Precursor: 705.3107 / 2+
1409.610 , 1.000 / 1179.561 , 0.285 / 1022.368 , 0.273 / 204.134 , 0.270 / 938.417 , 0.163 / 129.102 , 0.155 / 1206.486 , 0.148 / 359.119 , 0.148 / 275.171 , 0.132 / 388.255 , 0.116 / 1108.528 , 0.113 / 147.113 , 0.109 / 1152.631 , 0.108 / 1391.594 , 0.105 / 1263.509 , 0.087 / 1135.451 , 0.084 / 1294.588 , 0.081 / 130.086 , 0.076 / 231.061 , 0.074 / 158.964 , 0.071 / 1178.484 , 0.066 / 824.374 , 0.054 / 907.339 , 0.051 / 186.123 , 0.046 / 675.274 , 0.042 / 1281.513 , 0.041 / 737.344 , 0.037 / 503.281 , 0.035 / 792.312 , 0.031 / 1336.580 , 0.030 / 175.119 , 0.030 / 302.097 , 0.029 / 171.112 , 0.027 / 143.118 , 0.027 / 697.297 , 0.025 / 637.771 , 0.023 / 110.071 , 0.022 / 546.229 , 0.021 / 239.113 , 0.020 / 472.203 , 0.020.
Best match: DDAGINSPDDLAGK with a sodium ion in place of a proton (+21.982 Da) (unlocalised)
Confidence in the match: 0.90
Measured neutral mass: 1408.607 Da
Fragment assignments:
m/z 147.113: y1+ +K
m/z 204.134: y2+ +G
m/z 275.171: y3+ +A
m/z 388.255: y4+ +L
m/z 503.281: y5+ +D
m/z 737.344: y7+ +PD(+21.98)
m/z 824.374: y8+ +S
m/z 938.417: y9+ +N
m/z 1108.528: y11+ +GI
m/z 1179.561: y12+ +A
m/z 1294.588: y13+ +D
m/z 231.061: b2+ +DD
m/z 302.097: b3+ +A
m/z 359.119: b4+ +G
m/z 472.203: b5+ +I
m/z 907.339: b9+
m/z 1022.368: b10+ +D
m/z 1135.451: b11+ +L
m/z 1206.486: b12+ +A
m/z 1263.509: b13+ +G
m/z 129.102: y1-H2O+
m/z 130.086: y1-NH3+
m/z 186.123: y2-H2O+
m/z 1178.484: a12+
m/z 1409.610: parent+
m/z 143.118: int GI-CO
m/z 171.112: int GI

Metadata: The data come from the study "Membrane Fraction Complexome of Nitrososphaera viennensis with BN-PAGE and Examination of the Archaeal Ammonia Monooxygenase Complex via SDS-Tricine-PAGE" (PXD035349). Sample: Nitrososphaera viennensis EN76. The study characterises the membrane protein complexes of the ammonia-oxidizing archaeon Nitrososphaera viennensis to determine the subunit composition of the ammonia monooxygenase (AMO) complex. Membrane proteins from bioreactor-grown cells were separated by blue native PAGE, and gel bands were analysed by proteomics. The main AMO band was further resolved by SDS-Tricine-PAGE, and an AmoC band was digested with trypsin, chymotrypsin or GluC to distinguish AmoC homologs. Conditions of this sample: strain: EN76; material: membrane fraction; medium: freshwater medium with ammonium chloride and pyruvate; setting: continuous bioreactor culture; extract: n-dodecyl-beta-D-maltoside solubilised membrane proteins, gel bands. Cleavage enzyme: trypsin. The peptides were measured on Q Exactive HF. Note that fragments of known charge are reported as if singly charged.